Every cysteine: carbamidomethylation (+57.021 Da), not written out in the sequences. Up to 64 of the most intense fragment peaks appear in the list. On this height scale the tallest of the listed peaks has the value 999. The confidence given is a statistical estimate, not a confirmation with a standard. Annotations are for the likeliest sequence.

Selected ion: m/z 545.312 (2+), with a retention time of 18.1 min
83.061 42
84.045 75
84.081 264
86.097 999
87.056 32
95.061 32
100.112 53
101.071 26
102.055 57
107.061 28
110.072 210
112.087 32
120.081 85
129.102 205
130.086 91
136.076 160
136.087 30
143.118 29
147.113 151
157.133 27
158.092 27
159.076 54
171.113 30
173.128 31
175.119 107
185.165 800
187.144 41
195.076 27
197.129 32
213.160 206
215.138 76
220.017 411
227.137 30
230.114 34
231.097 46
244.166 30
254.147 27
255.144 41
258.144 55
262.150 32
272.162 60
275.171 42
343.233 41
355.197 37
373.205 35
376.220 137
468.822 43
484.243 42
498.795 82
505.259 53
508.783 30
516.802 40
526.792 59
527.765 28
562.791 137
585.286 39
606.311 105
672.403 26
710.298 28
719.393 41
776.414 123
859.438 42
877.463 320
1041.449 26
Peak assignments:
ion	m/z
y1 +K	147.11
y2 +Q	275.17
y3 +T	376.22
y4 +E	505.26
y5 +T	606.31
y6 +L	719.39
y7 +G	776.41
y8 +T	877.46
b2 +VI	213.16
y1-H2O	129.10
y1-NH3	130.09
y2-NH3	258.14
a2	185.17
GL-CO internal	143.12
TG internal	159.08
GL internal	171.11
IT-CO internal	187.14
IT-H2O internal	197.13
IT internal	215.14
TQ internal	230.11
TE internal	231.10
ITG-H2O internal	254.15
ITG internal	272.16
TGLT internal	373.21
imm(E-H2O)	84.05
imm(K-NH3)	84.08
imm(L/I)	86.10
imm(Q)	101.07
imm(E)	102.06
Likeliest peptide: VITGLTETQK - near certain
Chemical formula: C47H84N12O17
Calculated monoisotopic mass: 1088.6077 Da
Explained intensity: 66%
Protein: Merozoite surface protein 1 (MSP1, Q8I0U8)
Location: 1028-1037
Precursor neutral mass: 1088.609 Da
Order not fixed by the main ion series: V1-I2

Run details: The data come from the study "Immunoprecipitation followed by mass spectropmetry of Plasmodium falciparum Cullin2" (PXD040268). Organism(s): Plasmodium falciparum 3D7. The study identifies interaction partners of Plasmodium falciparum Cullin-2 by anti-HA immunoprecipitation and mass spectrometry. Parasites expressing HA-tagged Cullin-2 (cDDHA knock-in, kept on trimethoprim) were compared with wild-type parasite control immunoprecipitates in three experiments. Recorded for this sample: material: asexual blood-stage parasites (saponin-isolated); genotype: PfCullin-2-cDDHA knock-in (HA-tagged); treatment: bait PfCullin-2-HA; extract: anti-HA immunoprecipitate. Protein digestion was performed with trypsin. Instrument used: Q Exactive HF. Fragmentation used: HCD.